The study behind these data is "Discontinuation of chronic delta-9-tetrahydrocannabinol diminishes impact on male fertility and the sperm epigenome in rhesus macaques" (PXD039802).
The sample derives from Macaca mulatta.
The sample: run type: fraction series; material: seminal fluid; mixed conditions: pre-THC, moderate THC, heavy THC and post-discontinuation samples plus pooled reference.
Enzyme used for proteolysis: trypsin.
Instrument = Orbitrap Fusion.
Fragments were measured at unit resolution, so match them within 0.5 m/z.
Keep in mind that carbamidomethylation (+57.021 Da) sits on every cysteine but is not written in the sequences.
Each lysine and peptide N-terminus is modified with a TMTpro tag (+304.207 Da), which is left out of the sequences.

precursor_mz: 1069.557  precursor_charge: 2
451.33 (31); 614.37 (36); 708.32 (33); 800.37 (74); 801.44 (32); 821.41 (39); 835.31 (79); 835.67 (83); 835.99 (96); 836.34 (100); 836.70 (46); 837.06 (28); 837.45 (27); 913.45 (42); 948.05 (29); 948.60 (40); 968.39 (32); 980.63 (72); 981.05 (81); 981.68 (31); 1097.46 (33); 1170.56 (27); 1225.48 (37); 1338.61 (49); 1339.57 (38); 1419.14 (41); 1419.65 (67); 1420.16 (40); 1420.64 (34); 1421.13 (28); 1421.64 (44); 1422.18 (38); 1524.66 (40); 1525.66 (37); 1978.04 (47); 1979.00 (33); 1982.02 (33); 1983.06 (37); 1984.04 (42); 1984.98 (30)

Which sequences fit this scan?
NCELFEQLGEYK
Certainty: confident, 99%

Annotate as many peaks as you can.
ion	m/z
y1	451.33
y2	614.37
b3	708.32
y4	800.37
y4 M+1	801.44
b4	821.41
y5	913.45
b5	968.39
b6	1097.46
y7	1170.56
b7	1225.48
b8	1338.61
b8 M+1	1339.57
b10	1524.66
b10 M+1	1525.66

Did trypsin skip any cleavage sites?
It has none.